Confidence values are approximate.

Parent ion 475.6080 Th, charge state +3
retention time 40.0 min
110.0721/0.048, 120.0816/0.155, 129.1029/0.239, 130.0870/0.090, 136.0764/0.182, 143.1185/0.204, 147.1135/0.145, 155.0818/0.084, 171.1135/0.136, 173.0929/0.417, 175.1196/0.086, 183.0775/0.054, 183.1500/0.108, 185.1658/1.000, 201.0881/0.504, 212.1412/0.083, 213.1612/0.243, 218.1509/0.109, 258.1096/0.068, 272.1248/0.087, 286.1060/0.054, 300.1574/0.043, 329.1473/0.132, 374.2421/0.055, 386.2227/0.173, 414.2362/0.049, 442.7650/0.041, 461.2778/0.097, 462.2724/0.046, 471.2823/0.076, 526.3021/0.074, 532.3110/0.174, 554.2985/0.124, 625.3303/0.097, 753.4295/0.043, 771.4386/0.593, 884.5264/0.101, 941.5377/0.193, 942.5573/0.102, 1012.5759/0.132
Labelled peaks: 147.11 [y1], 218.15 [y2], 374.24 [y4], 461.28 [y5], 532.31 [y6], 771.44 [y9], 386.22 [y9^2], 884.53 [y10], 442.77 [y10^2], 941.54 [y11], 471.28 [y11^2], 1012.58 [y12], 213.16 [b2], 129.10 [y1-H2O], 130.09 [y1-NH3], 753.43 [y9-H2O], 462.27 [y11-H2O^2], 185.17 [a2], 143.12 [internal-VA-CO], 171.11 [internal-VA], 173.09 [internal-AE-CO], 183.08 [internal-AE-H2O], 201.09 [internal-AE], 258.11 [internal-EAG], 272.12 [internal-AEA], 300.16 [internal-VAE], 329.15 [internal-AEAG]
Putative peptide: LVAEAGIGT[Dehydrated]VASGVAK, strong
Formula: C63H109N17O20
Monoisotopic mass: 1423.8035 Da
Precursor mass error: -0.9 ppm
Explained intensity: 81%
Backbone bonds with an ion: 10 of 15
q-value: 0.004

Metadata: Protein cleavage by trypsin. MS2 fragmentation method: HCD.